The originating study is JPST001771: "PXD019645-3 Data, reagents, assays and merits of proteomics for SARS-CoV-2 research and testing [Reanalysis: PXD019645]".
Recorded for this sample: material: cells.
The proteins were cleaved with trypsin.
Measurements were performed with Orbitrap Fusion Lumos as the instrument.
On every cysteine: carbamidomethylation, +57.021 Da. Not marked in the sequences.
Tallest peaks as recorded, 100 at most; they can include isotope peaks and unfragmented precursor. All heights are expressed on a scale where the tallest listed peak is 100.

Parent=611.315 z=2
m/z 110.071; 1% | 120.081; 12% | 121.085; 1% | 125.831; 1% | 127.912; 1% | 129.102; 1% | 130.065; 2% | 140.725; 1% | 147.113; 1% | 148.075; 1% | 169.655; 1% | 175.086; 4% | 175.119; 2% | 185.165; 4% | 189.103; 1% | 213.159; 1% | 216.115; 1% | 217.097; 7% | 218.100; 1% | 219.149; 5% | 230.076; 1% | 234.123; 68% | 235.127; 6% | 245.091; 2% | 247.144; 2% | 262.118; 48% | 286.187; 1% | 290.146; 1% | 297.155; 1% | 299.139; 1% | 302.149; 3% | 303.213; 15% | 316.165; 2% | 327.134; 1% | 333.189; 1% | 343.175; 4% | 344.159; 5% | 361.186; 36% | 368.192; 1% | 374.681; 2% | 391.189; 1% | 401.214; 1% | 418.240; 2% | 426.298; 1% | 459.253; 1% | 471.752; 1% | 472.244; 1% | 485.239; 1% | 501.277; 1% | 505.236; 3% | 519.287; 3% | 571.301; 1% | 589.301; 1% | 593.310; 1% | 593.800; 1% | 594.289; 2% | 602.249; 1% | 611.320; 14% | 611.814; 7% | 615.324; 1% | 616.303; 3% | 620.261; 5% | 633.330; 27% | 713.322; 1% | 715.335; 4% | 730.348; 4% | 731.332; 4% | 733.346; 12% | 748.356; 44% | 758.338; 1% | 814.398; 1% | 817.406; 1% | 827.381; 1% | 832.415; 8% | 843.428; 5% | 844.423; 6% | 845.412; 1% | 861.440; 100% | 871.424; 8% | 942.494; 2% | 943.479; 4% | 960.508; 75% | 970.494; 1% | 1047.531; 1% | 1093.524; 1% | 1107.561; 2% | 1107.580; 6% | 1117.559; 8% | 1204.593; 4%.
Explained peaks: y1 147.11, y2 303.21, y3 418.24, y4 519.29, y5 633.33, y6 748.36, y6^2+ 374.68, y7 861.44, y8 960.51, y9 1107.58, b2 262.12, b3 361.19, b5 589.30, y1-H2O 129.10, y2-NH3 286.19, y3-NH3 401.21, y4-H2O 501.28, y5-H2O 615.32, y5-NH3 616.30, y6-H2O 730.35, y6-NH3 731.33, y7-H2O 843.43, y8-H2O 942.49, y8-NH3 943.48, y8-H2O^2+ 471.75, y8-NH3^2+ 472.24, b2-NH3 245.09, b3-H2O 343.18, b3-NH3 344.16, a2 234.12, a3 333.19, int. VL-CO 185.17, int. VL 213.16, int. FV-CO 219.15, int. DN 230.08, int. FV 247.14, immonium F 120.08, immonium F iso1 121.09, a2 iso1 235.13
ID: NFVLDNTDRK
Reliability: 99%
Mods: none | Molecular formula: C52H84N16O18 | Intensity explained: 80% | Backbone bonds with an ion: 9 of 9 | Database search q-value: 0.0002